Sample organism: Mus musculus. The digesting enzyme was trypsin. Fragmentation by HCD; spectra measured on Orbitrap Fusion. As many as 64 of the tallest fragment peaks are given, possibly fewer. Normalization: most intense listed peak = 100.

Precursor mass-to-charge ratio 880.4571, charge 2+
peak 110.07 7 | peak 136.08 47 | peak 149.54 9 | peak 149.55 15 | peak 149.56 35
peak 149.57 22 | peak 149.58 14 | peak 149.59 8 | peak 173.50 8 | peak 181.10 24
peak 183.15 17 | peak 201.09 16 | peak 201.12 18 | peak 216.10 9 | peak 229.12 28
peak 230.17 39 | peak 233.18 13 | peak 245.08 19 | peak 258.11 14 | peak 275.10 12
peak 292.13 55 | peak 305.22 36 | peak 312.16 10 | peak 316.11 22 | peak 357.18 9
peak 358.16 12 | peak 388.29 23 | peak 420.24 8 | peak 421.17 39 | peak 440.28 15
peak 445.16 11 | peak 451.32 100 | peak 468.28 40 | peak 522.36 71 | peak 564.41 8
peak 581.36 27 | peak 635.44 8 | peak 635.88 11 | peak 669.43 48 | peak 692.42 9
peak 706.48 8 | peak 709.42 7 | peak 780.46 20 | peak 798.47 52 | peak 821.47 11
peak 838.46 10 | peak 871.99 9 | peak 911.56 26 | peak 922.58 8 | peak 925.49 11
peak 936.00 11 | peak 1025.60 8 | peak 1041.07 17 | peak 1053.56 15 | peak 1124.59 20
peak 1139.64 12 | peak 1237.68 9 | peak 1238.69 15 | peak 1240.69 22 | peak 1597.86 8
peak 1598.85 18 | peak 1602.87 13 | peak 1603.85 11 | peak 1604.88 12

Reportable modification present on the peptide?
Yes, report a TMTpro tag on K12.

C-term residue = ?
Lysine, K.

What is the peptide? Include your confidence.
1. YQEVTNNLEFAK(tmtpro) (high)

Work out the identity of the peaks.
y1+ +K(tmtpro)	451.32
y2+ +A	522.36
y3+ +F	669.43
y4+ +E	798.47
y5+ +L	911.56
y6+ +N	1025.60
y7+ +N	1139.64
y8+ +T	1240.69
b2+ +YQ	292.13
b3+ +E	421.17
y4-H2O+	780.46
b2-NH3+	275.10
internal-QEV	357.18
imm. Y	136.08
tag ion	305.22